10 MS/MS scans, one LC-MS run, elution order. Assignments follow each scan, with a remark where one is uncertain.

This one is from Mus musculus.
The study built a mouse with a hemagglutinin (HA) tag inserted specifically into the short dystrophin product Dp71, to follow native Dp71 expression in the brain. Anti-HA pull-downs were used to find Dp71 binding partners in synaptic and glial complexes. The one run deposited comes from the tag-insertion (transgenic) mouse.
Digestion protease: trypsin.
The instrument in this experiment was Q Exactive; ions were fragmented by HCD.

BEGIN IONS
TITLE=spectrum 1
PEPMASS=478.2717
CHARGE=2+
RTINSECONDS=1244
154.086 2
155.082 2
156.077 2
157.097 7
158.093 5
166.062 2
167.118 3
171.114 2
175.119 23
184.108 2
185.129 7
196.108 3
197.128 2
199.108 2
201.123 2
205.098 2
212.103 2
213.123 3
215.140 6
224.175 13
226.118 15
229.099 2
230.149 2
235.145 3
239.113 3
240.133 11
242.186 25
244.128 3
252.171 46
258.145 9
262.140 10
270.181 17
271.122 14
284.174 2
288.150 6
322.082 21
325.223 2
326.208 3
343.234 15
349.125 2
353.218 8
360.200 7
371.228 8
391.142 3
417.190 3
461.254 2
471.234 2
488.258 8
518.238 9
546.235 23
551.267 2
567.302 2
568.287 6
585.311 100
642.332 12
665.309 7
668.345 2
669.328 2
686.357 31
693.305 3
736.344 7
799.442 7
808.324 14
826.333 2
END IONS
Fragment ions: 175.119: y1 +R | 360.200: y3 +GQ | 488.258: y4 +Q | 585.311: y5 +P | 686.357: y6 +T | 799.442: y7 +L | 157.097: b1 +[Formyl]-K | 270.181: b2 +L | 371.228: b3 +T | 158.093: y1-NH3 | 471.234: y4-NH3 | 568.287: y5-NH3 | 668.345: y6-H2O | 669.328: y6-NH3 | 252.171: b2-H2O | 353.218: b3-H2O | 242.186: a2 | 343.234: a3 | 171.114: int(TP-CO) | 197.128: int(LT-H2O) | 199.108: int(TP) | 215.140: int(LT) | 226.118: int(PQ)
Best hit: [Formyl]-KLTPQGQR [85%]
Error: +4.4 ppm; Matched intensity: 60%; Source protein: Small ribosomal subunit protein eS19 (Rps19, Q9CZX8); Residues: 122-129; Protein's organism: Mus musculus; Residues whose order the peaks leave open: G6-Q7

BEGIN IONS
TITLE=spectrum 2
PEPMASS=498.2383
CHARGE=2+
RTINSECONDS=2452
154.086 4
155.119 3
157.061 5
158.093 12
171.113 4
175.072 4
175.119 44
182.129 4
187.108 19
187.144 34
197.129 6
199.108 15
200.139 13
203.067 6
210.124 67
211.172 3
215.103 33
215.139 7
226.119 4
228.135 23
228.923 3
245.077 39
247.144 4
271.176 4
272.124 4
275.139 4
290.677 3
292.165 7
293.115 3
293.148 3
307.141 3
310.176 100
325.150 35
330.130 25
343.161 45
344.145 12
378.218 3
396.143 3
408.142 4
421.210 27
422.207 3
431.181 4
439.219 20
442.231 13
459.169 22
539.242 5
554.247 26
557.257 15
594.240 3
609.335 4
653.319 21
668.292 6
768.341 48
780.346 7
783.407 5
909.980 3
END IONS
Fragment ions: 310.176: y2 +YK | 439.219: y3 +E | 554.247: y4 +D | 653.319: y5 +V | 768.341: y6 +D | 228.135: b2 +[Formyl]-AK | 343.161: b3 +D | 442.231: b4 +V | 557.257: b5 +D | 292.165: y2-H2O | 293.148: y2-NH3 | 421.210: y3-H2O | 210.124: b2-H2O | 325.150: b3-H2O | 539.242: b5-H2O | 668.292: b6-H2O | 200.139: a2 | 187.108: int(DV-CO) | 215.103: int(DV) | 245.077: int(DE) | 293.115: int(EY) | 330.130: int(DVD) | 344.145: int(VDE) | 408.142: int(DEY) | 459.169: int(DVDE)
Best hit: [Formyl]-AKDVDEYK [90%]
Error: +1.3 ppm; Matched intensity: 75%; Source protein: PH and SEC7 domain-containing protein 3 (Psd3, Q2PFD7); Residues: 950-957; Protein's organism: Mus musculus; Residues whose order the peaks leave open: A1-K2, Y7-K8

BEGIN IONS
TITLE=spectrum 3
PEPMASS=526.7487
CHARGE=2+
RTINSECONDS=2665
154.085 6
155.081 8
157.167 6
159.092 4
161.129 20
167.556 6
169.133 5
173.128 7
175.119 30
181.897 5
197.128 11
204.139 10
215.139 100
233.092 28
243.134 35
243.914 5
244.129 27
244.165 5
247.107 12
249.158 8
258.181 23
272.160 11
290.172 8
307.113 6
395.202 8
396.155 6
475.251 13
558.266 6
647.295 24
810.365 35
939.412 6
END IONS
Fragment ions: 290.172: y2 +E[Methyl]K | 475.251: y4 +NA | 647.295: y6 +GD | 810.365: y7 +Y | 939.412: y8 +E | 243.134: b2 +LE | 272.160: y2-H2O | 215.139: a2
Best hit: LEYGDNAE[Methyl]K [60%]; alternatively LEYGDNAEK[Methyl] [25%]
The fragments leave the site open.
Source protein: RNA transcription, translation and transport factor protein (RTRAF, Q9CQE8); Residues: 90-98; Protein's organism: Mus musculus

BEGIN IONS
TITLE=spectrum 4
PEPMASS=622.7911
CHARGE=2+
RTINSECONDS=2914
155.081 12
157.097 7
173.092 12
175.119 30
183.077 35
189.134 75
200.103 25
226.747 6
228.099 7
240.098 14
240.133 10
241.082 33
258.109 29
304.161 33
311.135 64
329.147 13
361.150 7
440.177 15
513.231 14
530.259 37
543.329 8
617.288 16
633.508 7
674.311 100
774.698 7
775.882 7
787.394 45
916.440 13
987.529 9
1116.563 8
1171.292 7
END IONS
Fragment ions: 175.119: y1 +R | 304.161: y2 +D[Methyl] | 530.259: y4 +PE | 617.288: y5 +S | 674.311: y6 +G | 787.394: y7 +L | 916.440: y8 +E | 329.147: b3 +EAQ | 513.231: y4-NH3 | 183.077: b2-H2O | 311.135: b3-H2O | 440.177: b4-H2O | 173.092: a2 | 200.103: int(AQ) | 240.098: int(QE-H2O) | 258.109: int(QE)
Best hit: EAQELGSPED[Methyl]R [45%]; alternatively EAQELGSPEDR[Methyl] [35%]; alternatively EAQELGSPE[Methyl]DR [5%]
The fragments leave the site open.
Source protein: Rho guanine nucleotide exchange factor 2 (Arhgef2, Q60875); Residues: 925-935; Protein's organism: Mus musculus

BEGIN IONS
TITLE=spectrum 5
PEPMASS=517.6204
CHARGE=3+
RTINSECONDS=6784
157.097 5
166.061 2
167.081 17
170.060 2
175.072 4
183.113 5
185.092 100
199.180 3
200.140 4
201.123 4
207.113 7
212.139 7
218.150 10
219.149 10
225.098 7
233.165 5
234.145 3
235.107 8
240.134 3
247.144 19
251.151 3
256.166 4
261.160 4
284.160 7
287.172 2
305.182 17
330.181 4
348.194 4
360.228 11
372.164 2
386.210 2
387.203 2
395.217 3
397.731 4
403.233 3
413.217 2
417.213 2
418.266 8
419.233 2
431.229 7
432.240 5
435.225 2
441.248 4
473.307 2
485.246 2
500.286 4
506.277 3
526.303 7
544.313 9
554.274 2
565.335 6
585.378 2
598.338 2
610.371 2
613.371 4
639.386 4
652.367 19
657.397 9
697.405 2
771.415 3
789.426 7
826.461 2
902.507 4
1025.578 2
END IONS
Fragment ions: 218.150: y2 +AK | 305.182: y3 +S | 418.266: y4 +L | 565.335: y5 +F | 652.367: y6 +S | 789.426: y7 +H | 395.217: y7++ | 902.507: y8 +I | 200.140: y2-H2O | 201.123: y2-NH3 | 287.172: y3-H2O | 771.415: y7-H2O | 386.210: y7-H2O++
Best hit: [Carbamidomethyl]-TMVFIIHSFLSAK [45%]; alternatively TM[Carbamidomethyl]VFIIHSFLSAK [25%]
The fragments leave the site open.

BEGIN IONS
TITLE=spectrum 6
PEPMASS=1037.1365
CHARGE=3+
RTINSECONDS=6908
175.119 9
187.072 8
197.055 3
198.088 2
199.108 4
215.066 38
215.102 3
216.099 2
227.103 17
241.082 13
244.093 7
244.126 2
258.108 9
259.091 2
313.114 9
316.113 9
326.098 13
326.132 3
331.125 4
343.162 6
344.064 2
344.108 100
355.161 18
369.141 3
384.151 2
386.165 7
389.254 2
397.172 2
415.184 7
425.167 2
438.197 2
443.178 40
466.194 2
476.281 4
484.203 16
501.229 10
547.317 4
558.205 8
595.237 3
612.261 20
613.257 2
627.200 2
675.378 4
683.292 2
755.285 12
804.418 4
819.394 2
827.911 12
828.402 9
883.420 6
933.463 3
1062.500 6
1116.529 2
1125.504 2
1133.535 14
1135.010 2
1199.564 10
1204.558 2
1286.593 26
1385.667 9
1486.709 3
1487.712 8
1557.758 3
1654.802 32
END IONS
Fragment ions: 175.119: y1 +R | 389.254: y3 +TI | 476.281: y4 +S | 547.317: y5 +A | 675.378: y6 +Q | 804.418: y7 +E | 933.463: y8 +E | 1062.500: y9 +E | 1199.564: y10 +H | 1286.593: y11 +S | 1385.667: y12 +V | 1486.709: y13 +T | 1557.758: y14 +A | 1654.802: y15 +P | 827.911: y15++ | 1133.535: y20++ | 215.066: b2 +[Formyl]-GE | 344.108: b3 +E | 443.178: b4 +V | 558.205: b5 +D | 819.394: y15-NH3++ | 883.420: y16-NH3++ | 197.055: b2-H2O | 326.098: b3-H2O | 425.167: b4-H2O | 755.285: b7-H2O | 187.072: a2 | 316.113: a3 | 415.184: a4 | 198.088: int(QS-H2O) | 199.108: int(PE-CO) | 215.102: int(VD) | 216.099: int(QS) | 227.103: int(PE) | 241.082: int(EE-H2O) | 244.093: int(DQ) | 258.108: int(EQ) | 259.091: int(EE) | 313.114: int(DQS-H2O) | 331.125: int(DQS) | 343.162: int(VDQ) | 355.161: int(PEQ) | 386.165: int(QEQ) | 484.203: int(PEQE) | 612.261: int(PEQEQ)
Best hit: [Formyl]-GEEVDQSAPEQEQPATVSHEEEQASTIR [90%]
Error: +3.9 ppm; Matched intensity: 90%; Source protein: Band 4.1-like protein 3 (Epb41l3, Q9WV92); Residues: 750-777; Protein's organism: Mus musculus; Residues whose order the peaks leave open: G1-E2, Q6-A8, P9-Q13, T26-I27

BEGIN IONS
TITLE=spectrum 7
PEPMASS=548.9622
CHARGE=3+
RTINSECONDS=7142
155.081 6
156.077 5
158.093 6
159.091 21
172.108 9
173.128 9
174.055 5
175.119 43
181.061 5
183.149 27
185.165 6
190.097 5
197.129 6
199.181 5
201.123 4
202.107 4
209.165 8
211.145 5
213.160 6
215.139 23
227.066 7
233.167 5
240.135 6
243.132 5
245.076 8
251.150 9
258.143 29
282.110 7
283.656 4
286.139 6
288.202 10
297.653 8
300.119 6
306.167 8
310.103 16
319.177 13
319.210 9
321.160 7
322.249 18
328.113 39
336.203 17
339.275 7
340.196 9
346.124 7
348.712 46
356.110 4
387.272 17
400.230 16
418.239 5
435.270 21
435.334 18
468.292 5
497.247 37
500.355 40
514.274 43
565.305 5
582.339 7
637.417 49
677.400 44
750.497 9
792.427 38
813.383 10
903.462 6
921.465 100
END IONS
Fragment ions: 336.203: y2 +FR[Methyl] | 435.270: y3 +V | 677.400: y5 +EL | 792.427: y6 +D | 921.465: y7 +E | 400.230: b3 +RKD | 514.274: b4 +N | 306.167: b5++ +P | 172.108: y1-NH3 | 319.177: y2-NH3 | 418.239: y3-NH3 | 903.462: y7-H2O | 497.247: b4-NH3 | 297.653: b5-NH3++
Best hit: RKDNPIEDELVFR[Methyl] [75%]

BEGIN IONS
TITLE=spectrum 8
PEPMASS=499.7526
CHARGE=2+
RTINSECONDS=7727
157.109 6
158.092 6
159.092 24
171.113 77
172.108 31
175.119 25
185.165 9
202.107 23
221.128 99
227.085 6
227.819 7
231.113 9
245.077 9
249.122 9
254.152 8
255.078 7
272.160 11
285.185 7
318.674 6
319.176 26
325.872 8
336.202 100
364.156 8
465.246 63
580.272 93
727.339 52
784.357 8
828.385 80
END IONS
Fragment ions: 336.202: y2 +FR[Methyl] | 465.246: y3 +E | 580.272: y4 +D | 727.339: y5 +F | 828.385: y6 +T | 171.113: b2 +GI | 272.160: b3 +T | 172.108: y1-NH3 | 319.176: y2-NH3 | 254.152: b3-H2O | 221.128: int(TF-CO) | 231.113: int(TF-H2O) | 245.077: int(DE) | 249.122: int(TF)
Best hit: GITFDEFR[Methyl] [55%]; alternatively GITFDE[Methyl]FR [15%]
The fragments leave the site open.

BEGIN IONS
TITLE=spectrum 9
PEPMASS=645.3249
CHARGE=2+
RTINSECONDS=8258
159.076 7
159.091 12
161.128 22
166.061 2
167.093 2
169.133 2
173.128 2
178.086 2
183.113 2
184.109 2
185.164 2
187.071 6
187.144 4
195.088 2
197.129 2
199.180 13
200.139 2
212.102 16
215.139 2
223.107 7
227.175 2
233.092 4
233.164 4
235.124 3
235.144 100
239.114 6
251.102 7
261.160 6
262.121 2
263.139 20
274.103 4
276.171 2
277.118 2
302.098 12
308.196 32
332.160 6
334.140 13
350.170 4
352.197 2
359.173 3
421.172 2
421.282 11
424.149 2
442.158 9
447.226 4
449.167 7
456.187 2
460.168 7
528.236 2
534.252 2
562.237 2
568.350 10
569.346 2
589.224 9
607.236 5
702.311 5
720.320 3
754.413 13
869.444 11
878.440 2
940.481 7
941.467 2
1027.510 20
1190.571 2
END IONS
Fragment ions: none made
Best hit: no peptide assigned

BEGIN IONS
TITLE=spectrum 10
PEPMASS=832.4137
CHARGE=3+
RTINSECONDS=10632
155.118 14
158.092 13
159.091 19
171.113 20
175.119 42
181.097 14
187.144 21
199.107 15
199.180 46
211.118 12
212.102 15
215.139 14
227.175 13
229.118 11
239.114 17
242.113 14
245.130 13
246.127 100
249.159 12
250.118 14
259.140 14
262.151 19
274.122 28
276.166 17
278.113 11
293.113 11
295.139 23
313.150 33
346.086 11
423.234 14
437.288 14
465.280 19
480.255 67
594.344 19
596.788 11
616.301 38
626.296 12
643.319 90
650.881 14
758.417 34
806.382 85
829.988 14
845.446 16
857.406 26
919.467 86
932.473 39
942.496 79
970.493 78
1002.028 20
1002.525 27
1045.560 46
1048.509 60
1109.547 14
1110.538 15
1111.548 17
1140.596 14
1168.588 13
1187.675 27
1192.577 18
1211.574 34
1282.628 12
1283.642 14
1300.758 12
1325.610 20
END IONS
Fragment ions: 175.119: y1 +R | 276.166: y2 +T | 423.234: y3 +F | 480.255: y4 +G | 643.319: y5 +Y | 806.382: y6 +Y | 919.467: y7 +L | 1048.509: y8 +E | 1211.574: y9 +Y | 1325.610: y10 +N | 1110.538: y18++ | 274.122: b2 +C[Carbamidomethyl]I | 616.301: b4 +WR | 857.406: b7 +PGS | 970.493: b8 +L | 1168.588: b10 +PT | 1282.628: b11 +N | 158.092: y1-NH3 | 259.140: y2-NH3 | 626.296: y5-NH3 | 246.127: a2 | 942.496: a8 | 1140.596: a10 | 171.113: int(PT-CO) | 181.097: int(PT-H2O) | 199.107: int(PT) | 242.113: int(PGS) | 250.118: int(NY-CO) | 278.113: int(NY) | 293.113: int(YE) | 295.139: int(PTN-H2O) | 313.150: int(PTN) | 159.091: Imm-W | 1283.642: b11 M+1
Best hit: C[Carbamidomethyl]IWRPGSLPTNYELYYGFTR isolated at M+2 [99%]
Matched intensity: 66%; Source protein: Oxysterol-binding protein-related protein 6 (Osbpl6, Q8BXR9); Residues: 836-855; Protein's organism: Mus musculus; Residues whose order the peaks leave open: C1-I2, W3-R4, P5-S7, P9-T10